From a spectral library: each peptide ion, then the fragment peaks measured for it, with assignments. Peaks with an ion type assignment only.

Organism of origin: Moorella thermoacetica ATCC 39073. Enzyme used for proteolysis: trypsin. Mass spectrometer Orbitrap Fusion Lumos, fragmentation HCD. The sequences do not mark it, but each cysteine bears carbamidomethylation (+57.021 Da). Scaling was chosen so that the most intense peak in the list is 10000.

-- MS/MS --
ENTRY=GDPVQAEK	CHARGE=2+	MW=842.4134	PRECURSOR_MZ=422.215
m/e        Relative   assignment
--------------------------------
129.10     8794       y1-H2O
130.09     4967       y1-NH3
145.06     2752       a2
147.11     6607       y1
169.13     10000      internal PV-CO
173.06     2764       b2
197.13     3960       internal PV
200.10     1450       internal QA
228.13     1632       internal VQ
258.15     1982       y2-H2O
276.16     1922       y2
299.17     972        internal VQA
311.14     1129       internal QAE-H2O
325.19     5026       internal PVQ
329.15     2078       internal QAE
336.19     8403       y6(2+)
347.19     4202       y3
396.22     2639       internal PVQA
457.24     4122       y4-H2O
458.23     6894       y4-NH3
475.25     6463       y4
525.27     1368       internal PVQAE
574.32     9317       y5
671.37     6232       y6
Certainty: almost certain, 99%

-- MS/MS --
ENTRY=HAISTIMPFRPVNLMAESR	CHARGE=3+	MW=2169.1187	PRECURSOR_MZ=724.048
m/e        Relative   assignment
--------------------------------
110.07     2810       imm H
175.12     767        y1
181.11     2830       a2
209.10     6411       b2
245.13     364        y2-NH3
262.15     2303       y2
304.18     2268       b3-H2O
322.19     1084       b3
391.21     309        b4-H2O
708.88     865        y12(2+)
718.05     343        parent-H2O(3+)
718.38     996        parent-NH3(3+)
774.39     853        y13(2+)
774.90     985        y13(2+)+i
830.94     666        y14(2+)
881.46     892        y15(2+)
881.96     1356       b16-NH3(2+)
924.98     4319       y16(2+)
925.48     6460       y16(2+)+i
972.52     399        y17-H2O(2+)
973.01     612        y17-NH3(2+)
981.52     6016       y17(2+)
982.02     10000      y17(2+)+i
1008.53    336        y18-NH3(2+)
1016.52    1406       y9
1017.04    3865       y18(2+)
1017.54    7671       y18(2+)+i
1399.72    1069       y12-NH3
1400.72    1085       y12-NH3+i
Certainty: almost certain, 99%